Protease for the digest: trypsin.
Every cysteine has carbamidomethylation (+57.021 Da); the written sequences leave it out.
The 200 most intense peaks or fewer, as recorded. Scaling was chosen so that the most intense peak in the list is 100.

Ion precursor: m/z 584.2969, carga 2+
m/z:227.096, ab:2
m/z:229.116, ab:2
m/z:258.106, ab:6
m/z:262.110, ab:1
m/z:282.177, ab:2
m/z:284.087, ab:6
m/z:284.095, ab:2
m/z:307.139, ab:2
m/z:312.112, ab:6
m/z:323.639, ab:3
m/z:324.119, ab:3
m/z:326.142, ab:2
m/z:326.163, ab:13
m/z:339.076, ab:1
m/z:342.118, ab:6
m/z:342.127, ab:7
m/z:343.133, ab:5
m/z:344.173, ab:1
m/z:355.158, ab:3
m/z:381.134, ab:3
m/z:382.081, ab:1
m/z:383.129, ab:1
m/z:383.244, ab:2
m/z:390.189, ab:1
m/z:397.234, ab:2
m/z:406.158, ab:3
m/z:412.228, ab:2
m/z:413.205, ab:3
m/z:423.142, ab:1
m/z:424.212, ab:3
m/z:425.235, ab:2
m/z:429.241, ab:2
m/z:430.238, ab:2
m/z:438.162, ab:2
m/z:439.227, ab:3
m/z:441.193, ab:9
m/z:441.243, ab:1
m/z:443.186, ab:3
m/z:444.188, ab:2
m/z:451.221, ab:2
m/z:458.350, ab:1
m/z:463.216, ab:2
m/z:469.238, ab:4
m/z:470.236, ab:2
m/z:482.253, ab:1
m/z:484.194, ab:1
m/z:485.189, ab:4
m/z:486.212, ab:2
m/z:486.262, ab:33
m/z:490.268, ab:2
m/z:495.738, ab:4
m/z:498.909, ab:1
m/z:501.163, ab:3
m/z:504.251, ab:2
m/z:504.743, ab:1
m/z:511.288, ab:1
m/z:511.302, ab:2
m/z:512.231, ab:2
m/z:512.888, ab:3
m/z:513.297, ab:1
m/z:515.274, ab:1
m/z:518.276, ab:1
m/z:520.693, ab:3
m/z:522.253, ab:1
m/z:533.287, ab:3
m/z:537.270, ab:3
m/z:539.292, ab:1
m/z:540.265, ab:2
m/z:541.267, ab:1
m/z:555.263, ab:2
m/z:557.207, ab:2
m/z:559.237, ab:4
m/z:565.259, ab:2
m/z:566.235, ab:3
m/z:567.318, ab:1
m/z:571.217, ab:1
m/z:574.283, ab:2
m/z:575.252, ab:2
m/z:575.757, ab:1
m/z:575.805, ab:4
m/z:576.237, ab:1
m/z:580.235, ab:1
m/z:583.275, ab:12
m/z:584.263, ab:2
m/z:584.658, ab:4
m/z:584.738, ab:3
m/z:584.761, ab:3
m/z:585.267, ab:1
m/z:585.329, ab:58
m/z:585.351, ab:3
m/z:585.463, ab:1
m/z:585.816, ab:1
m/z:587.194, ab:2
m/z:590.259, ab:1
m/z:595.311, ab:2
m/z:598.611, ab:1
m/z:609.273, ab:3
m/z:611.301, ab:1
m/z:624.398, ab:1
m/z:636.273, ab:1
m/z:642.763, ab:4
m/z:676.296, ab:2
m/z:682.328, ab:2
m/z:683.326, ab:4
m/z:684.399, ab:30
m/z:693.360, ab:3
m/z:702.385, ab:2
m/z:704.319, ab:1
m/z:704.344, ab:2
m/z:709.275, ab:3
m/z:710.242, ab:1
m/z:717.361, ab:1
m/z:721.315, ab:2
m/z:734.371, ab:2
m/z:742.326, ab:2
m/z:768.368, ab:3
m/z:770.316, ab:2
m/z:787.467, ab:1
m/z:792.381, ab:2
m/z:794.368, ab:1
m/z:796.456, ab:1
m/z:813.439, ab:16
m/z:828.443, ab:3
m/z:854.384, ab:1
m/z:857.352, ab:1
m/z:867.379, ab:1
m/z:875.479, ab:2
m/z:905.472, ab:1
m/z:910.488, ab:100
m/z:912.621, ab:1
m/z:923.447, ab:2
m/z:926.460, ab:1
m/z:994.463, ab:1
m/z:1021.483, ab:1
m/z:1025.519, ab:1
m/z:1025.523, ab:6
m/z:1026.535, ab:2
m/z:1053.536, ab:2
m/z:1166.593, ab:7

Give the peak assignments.
mz,ion
429.241,y4
486.262,y5
684.399,y7
813.439,y8
910.488,y9
1025.523,y10
258.106,b3
355.158,b4
484.194,b5
682.328,b7
1021.483,b11
469.238,y5-NH3
504.251,y10-H2O++
504.743,y10-NH3++
540.265,y11-NH3++
565.259,b6-H2O
229.116,int EV
324.119,int DPE-H2O
342.127,int DPE
425.235,int PEVV
441.193,int DPEV
482.253,int PEVVG
1026.535,y10 iso1

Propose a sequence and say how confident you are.
  AADPEVVGPNAK (99%)

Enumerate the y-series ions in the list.
y4, y5, y7, y8, y9 and y10.

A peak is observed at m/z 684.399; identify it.
For m/z 684.399, the assignment is y7: the last 7 residues (VVGPNAK), charge 1+.

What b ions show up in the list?
b3, b4, b5, b7 and b11.